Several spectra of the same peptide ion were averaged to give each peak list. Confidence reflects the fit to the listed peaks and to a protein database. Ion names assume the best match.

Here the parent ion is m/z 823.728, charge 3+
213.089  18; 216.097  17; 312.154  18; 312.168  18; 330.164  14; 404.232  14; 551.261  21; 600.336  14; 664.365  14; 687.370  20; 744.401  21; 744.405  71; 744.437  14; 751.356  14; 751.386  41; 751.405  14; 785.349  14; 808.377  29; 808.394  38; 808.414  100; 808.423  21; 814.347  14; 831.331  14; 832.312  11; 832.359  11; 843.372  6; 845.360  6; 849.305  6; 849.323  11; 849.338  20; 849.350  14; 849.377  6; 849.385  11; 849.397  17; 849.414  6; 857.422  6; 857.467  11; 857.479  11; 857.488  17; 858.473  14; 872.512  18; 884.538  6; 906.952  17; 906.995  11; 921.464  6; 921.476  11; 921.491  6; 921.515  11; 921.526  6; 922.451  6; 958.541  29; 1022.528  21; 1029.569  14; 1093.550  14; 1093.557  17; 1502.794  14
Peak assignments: 404.232 y3 | 551.261 y4 | 751.386 y6 | 808.394 y7 | 921.476 y8 | 1022.528 y9 | 1093.557 y10 | 849.338 b8 | 600.336 y5-64 | 687.370 y6-64 | 744.401 y7-64 | 857.479 y8-64 | 958.541 y9-64 | 1029.569 y10-64 | 785.349 b8-64 | 831.331 b8-18 | 832.312 b8-17
Sequence: STGQM(ox)DNVISQAQATLGSLM(ox)TQR 90%
Mods: oxidation on M5 and oxidation on M20
Theoretical neutral mass: 2468.1635 Da
Explained intensity: 34%
Bonds covered: 8 of 22
Residues whose order the peaks leave open: S1-V8, I9-Q13, S18-L19, T21-R23

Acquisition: The specimen is from Zea mays. Fragmentation method: CID.